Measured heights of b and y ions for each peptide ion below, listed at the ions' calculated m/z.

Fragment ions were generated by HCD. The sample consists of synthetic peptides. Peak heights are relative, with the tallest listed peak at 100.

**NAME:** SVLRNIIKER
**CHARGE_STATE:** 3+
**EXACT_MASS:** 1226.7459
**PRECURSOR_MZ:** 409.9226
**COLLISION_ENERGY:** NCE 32
M/Z | intensity | annotation
175.119 | 29 | y1
187.108 | 9 | b2
273.174 | 1 | y4^2+
285.672 | 1 | b5^2+
304.162 | 12 | y2
432.257 | 61 | y3
456.293 | 9 | b4
464.788 | 8 | y7^2+
521.330 | 100 | y8^2+
527.324 | 1 | b9^2+
545.341 | 26 | y4
570.336 | 39 | b5
570.864 | 17 | y9^2+
658.425 | 3 | y5
683.420 | 18 | b6
772.468 | 7 | y6
796.504 | 2 | b7
$$$$

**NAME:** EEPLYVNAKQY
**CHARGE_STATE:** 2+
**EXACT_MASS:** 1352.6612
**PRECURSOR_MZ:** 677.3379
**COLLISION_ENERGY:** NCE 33
M/Z | intensity | annotation
182.081 | 33 | y1
259.092 | 64 | b2
310.140 | 30 | y2
356.145 | 14 | b3
438.235 | 52 | y3
443.227 | 7 | y7^2+
469.229 | 8 | b4
499.769 | 3 | y8^2+
509.272 | 27 | y4
548.295 | 65 | y9^2+
623.315 | 61 | y5
632.293 | 9 | b5
722.383 | 65 | y6
885.446 | 100 | y7
998.531 | 35 | y8
1095.583 | 45 | y9
$$$$

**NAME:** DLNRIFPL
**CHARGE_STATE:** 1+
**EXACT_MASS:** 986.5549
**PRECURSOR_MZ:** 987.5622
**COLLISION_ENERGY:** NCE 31
M/Z | intensity | annotation
229.155 | 16 | y2
343.161 | 7 | b3
376.223 | 14 | y3
499.262 | 32 | b4
612.346 | 10 | b5
759.415 | 28 | b6
872.535 | 100 | y7
$$$$

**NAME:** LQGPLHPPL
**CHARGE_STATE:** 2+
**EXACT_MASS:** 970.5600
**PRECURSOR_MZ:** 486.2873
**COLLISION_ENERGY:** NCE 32
M/Z | intensity | annotation
132.102 | 3 | y1
229.155 | 22 | y2
242.150 | 24 | b2
299.171 | 4 | b3
326.207 | 100 | y3
337.205 | 4 | y6^2+
420.740 | 12 | b8^2+
463.266 | 12 | y4
646.367 | 4 | b6
673.403 | 6 | y6
730.425 | 42 | y7
840.473 | 3 | b8
858.483 | 2 | y8
$$$$

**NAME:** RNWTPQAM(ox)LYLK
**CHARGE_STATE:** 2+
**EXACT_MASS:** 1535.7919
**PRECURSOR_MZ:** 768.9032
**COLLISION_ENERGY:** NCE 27
M/Z | intensity | annotation
147.113 | 75 | y1
260.197 | 75 | y2
423.260 | 50 | y3
427.717 | 25 | b7^2+
501.235 | 100 | b8^2+
557.777 | 75 | b9^2+
558.278 | 100 | b4
639.308 | 50 | b10^2+
783.390 | 25 | b6
979.528 | 25 | y8
1001.462 | 50 | b8
1114.546 | 50 | b9
1277.609 | 50 | b10
1390.694 | 50 | b11
$$$$

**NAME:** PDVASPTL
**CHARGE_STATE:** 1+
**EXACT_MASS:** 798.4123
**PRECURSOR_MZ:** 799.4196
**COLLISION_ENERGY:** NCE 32
M/Z | intensity | annotation
213.087 | 76 | b2
233.150 | 17 | y2
312.155 | 74 | b3
330.202 | 100 | y3
383.193 | 36 | b4
417.234 | 32 | y4
470.225 | 57 | b5
668.325 | 39 | b7
$$$$

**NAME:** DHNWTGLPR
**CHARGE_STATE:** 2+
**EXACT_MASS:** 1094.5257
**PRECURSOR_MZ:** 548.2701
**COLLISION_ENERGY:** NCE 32
M/Z | intensity | annotation
175.119 | 8 | y1
253.093 | 100 | b2
272.172 | 20 | y2
367.136 | 27 | b3
385.256 | 3 | y3
442.277 | 27 | y4
490.757 | 16 | y8^2+
543.325 | 44 | y5
553.215 | 5 | b4
654.263 | 1 | b5
729.404 | 58 | y6
824.369 | 4 | b7
843.447 | 97 | y7
$$$$

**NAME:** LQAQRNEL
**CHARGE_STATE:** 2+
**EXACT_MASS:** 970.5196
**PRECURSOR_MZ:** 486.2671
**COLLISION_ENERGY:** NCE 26
M/Z | intensity | annotation
132.102 | 3 | y1
242.150 | 36 | b2
313.187 | 4 | b3
420.720 | 22 | b7^2+
429.725 | 6 | y7^2+
531.289 | 5 | y4
597.347 | 2 | b5
659.347 | 12 | y5
711.390 | 2 | b6
730.384 | 100 | y6
840.432 | 4 | b7
858.443 | 11 | y7
$$$$